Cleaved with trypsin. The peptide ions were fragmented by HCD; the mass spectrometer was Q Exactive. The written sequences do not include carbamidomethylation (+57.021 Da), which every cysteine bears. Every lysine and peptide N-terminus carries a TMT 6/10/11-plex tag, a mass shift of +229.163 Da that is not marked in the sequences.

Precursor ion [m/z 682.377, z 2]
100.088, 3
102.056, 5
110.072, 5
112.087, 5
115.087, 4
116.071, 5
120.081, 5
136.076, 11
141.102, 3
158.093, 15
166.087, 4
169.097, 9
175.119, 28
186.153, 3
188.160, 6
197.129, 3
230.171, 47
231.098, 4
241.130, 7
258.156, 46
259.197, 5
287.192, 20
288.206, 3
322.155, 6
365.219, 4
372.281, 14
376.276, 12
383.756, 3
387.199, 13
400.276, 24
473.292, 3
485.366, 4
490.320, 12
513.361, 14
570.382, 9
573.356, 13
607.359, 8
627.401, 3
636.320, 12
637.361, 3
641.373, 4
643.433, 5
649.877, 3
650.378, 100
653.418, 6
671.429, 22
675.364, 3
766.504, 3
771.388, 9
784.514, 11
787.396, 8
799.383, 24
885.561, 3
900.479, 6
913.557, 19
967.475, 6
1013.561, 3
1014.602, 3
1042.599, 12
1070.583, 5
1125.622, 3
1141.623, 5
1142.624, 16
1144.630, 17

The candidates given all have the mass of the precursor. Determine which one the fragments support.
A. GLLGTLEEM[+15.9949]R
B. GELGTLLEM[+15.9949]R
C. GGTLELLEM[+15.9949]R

A; GLLGTLEEM[+15.9949]R.

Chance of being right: 0.99
Fragment annotation: 175.119 (y1); 322.155 (y2); 287.192 (b1); 400.276 (b2); 513.361 (b3); 570.382 (b4); 671.429 (b5); 784.514 (b6); 913.557 (b7); 1042.599 (b8); 158.093 (y1-NH3); 258.156 (y2-CH4SO); 387.199 (y3-CH4SO); 787.396 (y7-CH4SO); 900.479 (y8-CH4SO); 1013.561 (y9-CH4SO); 653.418 (b5-H2O); 766.504 (b6-H2O); 259.197 (a1); 372.281 (a2); 485.366 (a3); 643.433 (a5); 885.561 (a7); 1014.602 (a8); 650.378 (parent-CH4SO²⁺); 102.056 (Imm-E); 112.087 (Imm-R-NH3); 230.171 (whole tag)